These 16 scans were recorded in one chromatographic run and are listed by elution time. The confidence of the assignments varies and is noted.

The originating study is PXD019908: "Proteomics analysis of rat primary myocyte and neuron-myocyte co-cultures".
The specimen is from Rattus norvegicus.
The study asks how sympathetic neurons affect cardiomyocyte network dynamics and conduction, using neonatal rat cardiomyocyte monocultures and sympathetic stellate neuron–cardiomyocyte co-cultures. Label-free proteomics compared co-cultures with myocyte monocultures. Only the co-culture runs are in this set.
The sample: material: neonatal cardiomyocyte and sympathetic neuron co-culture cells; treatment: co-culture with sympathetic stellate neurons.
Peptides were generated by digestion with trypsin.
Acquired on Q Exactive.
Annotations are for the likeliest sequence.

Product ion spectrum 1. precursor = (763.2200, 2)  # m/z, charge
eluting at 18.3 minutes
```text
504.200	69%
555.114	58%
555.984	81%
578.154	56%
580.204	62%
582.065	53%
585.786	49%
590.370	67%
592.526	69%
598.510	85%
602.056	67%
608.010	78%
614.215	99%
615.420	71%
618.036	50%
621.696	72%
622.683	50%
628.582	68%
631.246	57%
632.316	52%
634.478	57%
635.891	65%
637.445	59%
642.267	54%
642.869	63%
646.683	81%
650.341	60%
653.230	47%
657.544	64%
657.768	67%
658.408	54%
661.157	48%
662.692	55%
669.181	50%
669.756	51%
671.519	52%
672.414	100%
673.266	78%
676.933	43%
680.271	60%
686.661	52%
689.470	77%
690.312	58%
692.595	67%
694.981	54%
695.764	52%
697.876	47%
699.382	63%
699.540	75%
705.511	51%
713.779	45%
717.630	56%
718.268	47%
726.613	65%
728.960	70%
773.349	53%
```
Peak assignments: no assignments
Sequences that fit: unknown

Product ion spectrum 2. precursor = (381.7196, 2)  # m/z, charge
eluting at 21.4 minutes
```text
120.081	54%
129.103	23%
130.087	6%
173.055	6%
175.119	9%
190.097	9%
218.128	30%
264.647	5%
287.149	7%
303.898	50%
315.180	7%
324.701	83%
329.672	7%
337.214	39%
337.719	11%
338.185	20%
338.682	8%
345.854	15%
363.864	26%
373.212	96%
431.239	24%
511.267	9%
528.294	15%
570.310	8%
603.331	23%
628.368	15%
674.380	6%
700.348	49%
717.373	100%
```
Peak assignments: no assignments
Sequences that fit: none found

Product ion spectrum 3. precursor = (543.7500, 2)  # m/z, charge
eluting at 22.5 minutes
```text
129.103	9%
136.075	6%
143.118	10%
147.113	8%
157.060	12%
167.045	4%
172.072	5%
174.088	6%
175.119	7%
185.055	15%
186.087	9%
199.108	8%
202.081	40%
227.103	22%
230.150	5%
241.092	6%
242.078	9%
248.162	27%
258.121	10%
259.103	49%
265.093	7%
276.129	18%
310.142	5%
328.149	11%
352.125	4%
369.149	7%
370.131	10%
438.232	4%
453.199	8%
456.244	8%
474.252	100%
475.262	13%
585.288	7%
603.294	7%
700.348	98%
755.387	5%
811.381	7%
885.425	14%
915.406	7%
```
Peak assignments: no assignments
Sequences that fit: unidentified

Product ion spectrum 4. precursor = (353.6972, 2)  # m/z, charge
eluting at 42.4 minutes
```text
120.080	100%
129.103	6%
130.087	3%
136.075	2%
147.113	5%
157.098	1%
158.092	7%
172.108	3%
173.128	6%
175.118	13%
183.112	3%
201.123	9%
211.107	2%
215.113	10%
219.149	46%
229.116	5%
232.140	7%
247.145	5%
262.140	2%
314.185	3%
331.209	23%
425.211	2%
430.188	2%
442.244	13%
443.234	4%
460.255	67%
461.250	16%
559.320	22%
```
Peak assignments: no assignments
Sequences that fit: not identified

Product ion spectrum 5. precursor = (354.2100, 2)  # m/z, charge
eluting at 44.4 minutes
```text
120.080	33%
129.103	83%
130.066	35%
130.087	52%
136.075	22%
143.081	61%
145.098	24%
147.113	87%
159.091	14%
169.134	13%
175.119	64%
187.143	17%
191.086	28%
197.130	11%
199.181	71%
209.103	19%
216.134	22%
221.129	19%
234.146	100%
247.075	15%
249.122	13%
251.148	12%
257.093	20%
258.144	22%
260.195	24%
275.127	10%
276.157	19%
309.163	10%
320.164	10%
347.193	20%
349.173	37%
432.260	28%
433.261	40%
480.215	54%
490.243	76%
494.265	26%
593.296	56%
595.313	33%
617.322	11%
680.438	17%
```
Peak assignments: no assignments
Sequences that fit: unknown

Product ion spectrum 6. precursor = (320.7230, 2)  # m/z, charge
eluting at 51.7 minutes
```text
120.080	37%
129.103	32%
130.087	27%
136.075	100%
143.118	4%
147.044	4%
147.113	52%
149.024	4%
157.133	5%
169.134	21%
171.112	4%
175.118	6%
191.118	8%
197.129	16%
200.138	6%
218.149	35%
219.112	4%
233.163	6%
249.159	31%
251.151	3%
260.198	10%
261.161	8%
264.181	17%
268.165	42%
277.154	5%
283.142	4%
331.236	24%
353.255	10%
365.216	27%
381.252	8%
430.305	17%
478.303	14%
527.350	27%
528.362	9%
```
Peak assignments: no assignments
Sequences that fit: none found

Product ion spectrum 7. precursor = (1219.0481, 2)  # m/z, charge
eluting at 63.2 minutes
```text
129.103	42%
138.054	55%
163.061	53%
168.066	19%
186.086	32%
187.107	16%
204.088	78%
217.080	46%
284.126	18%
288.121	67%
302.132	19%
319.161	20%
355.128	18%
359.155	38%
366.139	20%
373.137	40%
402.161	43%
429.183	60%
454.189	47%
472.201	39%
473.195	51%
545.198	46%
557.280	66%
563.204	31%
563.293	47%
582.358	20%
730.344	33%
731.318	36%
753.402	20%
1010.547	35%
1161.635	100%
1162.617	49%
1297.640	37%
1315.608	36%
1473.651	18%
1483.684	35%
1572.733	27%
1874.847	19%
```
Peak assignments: [(1874.847, "y19"), (187.107, "b2"), (302.132, "b3"), (563.204, "b5"), (1315.608, "b12"), (1473.651, "b14"), (1572.733, "b15"), (288.121, "y3-H2O"), (284.126, "b3-H2O"), (545.198, "b5-H2O"), (359.155, "internal ASEA"), (402.161, "internal TDAN")]
Sequences that fit: {"VSDC[Carbamidomethyl]TPAMEKPVSAVTDANASEAS": "90%"}
Mods: carbamidomethylation on C4
Elemental formula: C98H161N27O41S2
Error: +1.3 ppm
Protein match: Golgi reassembly stacking protein 2 (Gorasp2, A0A8I6A616)

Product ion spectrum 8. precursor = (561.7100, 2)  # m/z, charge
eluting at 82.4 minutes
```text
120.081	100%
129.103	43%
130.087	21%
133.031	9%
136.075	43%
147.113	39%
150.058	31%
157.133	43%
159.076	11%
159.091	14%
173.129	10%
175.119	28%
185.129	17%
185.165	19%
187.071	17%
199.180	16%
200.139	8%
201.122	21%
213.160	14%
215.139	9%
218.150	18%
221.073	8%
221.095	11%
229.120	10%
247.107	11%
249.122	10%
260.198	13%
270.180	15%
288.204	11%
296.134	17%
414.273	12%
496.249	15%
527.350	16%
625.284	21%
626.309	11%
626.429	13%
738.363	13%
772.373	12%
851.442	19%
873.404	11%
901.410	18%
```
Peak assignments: no assignments
Sequences that fit: unassigned

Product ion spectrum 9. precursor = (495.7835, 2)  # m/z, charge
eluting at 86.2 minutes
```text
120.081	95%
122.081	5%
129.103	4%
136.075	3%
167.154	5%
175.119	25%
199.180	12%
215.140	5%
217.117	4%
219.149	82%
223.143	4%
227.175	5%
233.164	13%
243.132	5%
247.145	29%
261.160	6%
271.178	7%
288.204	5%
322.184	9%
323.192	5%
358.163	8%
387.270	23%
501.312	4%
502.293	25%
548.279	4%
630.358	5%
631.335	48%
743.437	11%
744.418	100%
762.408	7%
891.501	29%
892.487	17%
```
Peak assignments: no assignments
Sequences that fit: no reliable match

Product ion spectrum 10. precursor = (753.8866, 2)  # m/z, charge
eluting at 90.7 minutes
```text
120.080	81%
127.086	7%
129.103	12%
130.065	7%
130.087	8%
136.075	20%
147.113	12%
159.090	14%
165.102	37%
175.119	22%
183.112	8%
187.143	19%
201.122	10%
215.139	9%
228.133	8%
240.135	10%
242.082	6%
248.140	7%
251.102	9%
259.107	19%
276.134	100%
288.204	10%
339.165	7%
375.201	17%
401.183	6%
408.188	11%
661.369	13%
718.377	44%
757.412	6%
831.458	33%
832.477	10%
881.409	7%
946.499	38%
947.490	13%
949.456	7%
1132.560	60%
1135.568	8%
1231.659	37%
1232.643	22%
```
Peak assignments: no assignments
Sequences that fit: no peptide assigned

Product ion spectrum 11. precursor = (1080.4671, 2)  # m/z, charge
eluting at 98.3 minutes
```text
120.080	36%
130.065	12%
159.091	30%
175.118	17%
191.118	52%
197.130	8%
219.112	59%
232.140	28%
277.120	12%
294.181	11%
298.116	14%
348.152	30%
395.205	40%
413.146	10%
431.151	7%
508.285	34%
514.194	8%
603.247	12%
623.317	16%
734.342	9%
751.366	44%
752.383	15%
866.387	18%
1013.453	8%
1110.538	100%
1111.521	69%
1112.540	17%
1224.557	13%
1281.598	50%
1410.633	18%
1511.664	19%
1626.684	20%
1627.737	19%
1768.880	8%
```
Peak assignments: no assignments
Sequences that fit: not identified

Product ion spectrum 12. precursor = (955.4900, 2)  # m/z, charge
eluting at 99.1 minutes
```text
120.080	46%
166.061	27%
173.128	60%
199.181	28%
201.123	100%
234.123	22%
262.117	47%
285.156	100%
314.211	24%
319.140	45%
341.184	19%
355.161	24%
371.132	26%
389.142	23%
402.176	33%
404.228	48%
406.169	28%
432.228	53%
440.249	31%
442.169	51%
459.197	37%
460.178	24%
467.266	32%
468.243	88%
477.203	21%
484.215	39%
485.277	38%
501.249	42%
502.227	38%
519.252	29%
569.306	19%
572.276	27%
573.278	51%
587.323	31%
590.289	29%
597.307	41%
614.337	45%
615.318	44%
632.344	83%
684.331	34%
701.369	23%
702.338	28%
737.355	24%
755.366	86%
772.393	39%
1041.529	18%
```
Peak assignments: no assignments
Sequences that fit: no reliable match

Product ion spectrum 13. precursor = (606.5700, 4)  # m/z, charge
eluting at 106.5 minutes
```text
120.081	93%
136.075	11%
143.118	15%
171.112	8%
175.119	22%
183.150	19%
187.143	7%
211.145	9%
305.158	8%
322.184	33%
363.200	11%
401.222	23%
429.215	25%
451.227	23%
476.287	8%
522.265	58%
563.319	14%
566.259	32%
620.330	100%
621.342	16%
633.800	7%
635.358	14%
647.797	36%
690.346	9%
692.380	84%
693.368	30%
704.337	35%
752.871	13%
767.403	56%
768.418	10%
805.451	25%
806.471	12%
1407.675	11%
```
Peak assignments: [(175.119, "y1"), (322.184, "y2"), (451.227, "y3"), (635.358, "y5"), (692.380, "y6"), (211.145, "b2"), (305.158, "y2-NH3"), (183.150, "a2"), (120.081, "imm. F")]
Sequences that fit: {"LPFNEGIVLDEKTFQGALEFR": "90%", "IANDHSLNHEYLPILGLAEFR isolated at M+1": "5%"}
More than one sequence is compatible with the scan.
Mods: none
Elemental formula: C112H171N27O33
Error: -1.0 ppm
Protein match: ATP-binding cassette sub-family B member 10, mitochondrial (Abcb10, Q5FVL8)

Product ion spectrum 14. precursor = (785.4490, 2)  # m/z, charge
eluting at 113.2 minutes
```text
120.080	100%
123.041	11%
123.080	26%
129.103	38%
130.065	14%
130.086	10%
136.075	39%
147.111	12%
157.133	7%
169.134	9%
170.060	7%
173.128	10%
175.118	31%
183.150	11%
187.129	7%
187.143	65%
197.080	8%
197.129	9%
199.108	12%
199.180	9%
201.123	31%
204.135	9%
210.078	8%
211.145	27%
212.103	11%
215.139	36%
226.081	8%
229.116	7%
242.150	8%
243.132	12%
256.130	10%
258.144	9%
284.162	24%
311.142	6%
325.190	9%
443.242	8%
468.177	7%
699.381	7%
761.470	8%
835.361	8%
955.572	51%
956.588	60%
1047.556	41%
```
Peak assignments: no assignments
Sequences that fit: no peptide assigned

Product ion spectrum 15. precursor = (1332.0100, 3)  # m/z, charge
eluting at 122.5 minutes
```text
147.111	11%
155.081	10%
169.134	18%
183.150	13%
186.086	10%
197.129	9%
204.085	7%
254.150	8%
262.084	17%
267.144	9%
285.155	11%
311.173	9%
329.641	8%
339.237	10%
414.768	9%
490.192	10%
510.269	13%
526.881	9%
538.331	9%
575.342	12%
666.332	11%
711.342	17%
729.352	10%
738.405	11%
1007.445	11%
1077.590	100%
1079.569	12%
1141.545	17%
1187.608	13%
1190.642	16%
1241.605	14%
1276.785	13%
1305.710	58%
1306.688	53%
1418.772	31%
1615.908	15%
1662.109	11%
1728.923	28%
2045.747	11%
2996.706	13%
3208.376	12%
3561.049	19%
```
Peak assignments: no assignments
Sequences that fit: no peptide assigned

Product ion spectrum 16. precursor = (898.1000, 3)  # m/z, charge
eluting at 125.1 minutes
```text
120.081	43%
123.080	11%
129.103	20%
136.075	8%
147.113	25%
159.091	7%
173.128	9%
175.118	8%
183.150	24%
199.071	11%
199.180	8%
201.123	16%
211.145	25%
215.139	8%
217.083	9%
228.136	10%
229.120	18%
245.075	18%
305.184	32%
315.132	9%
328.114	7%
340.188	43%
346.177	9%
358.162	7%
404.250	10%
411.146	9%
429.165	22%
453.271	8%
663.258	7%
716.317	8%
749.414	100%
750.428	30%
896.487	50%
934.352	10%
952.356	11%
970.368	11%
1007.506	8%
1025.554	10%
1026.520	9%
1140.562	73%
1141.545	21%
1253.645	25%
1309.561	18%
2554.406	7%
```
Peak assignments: no assignments
Sequences that fit: unknown